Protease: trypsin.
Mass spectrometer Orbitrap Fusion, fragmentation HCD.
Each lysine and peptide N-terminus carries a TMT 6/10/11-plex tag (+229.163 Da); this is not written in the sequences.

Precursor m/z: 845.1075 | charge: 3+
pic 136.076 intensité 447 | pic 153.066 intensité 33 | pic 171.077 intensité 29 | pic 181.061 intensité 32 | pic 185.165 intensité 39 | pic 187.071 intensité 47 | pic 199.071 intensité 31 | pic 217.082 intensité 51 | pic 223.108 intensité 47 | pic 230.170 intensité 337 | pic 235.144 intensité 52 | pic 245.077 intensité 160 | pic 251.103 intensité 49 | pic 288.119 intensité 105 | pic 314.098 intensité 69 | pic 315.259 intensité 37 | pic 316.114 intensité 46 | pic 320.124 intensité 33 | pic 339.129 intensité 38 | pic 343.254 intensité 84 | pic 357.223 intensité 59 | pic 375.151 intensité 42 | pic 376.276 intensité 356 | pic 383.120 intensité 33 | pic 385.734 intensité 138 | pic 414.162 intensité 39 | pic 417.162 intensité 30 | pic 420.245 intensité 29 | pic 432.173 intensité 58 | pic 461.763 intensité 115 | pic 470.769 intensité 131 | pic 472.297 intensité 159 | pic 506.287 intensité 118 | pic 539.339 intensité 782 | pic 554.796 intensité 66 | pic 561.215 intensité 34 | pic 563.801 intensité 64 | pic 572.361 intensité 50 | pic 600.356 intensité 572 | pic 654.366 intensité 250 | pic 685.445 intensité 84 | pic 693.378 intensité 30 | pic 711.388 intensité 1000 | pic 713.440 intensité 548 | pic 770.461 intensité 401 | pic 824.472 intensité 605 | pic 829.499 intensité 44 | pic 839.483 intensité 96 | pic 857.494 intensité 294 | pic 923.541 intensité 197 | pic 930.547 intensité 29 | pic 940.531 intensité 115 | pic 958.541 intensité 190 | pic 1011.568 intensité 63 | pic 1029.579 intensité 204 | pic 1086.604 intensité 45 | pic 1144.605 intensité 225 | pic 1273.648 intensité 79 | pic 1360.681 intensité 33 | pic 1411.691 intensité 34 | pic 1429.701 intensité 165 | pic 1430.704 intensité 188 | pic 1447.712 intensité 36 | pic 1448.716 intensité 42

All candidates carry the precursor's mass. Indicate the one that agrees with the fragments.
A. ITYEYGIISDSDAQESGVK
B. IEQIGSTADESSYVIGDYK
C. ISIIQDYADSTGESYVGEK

It is B, IEQIGSTADESSYVIGDYK.

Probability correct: 0.99
What each peak is: 376.276 (y1 +K), 539.339 (y2 +Y), 654.366 (y3 +D), 711.388 (y4 +G), 824.472 (y5 +I), 923.541 (y6 +V), 1086.604 (y7 +Y), 343.254 (b1 +I), 472.297 (b2 +E), 600.356 (b3 +Q), 713.440 (b4 +I), 770.461 (b5 +G), 857.494 (b6 +S), 958.541 (b7 +T), 1029.579 (b8 +A), 1144.605 (b9 +D), 1273.648 (b10 +E), 1360.681 (b11 +S), 1447.712 (b12 +S), 693.378 (y4-H2O), 839.483 (b6-H2O), 940.531 (b7-H2O), 1011.568 (b8-H2O), 1429.701 (b12-H2O), 315.259 (a1), 572.361 (a3), 685.445 (a4), 829.499 (a6), 930.547 (a7), 187.071 (int. AD), 199.071 (int. ES-H2O), 217.082 (int. ES), 223.108 (int. SY-CO), 245.077 (int. DE), 251.103 (int. SY), 288.119 (int. TAD), 316.114 (int. ADE), 375.151 (int. STAD), 417.162 (int. TADE), 136.076 (imm(Y)), 230.170 (intact tag), 1430.704 (b12-H2O isotope), 1448.716 (b12 isotope)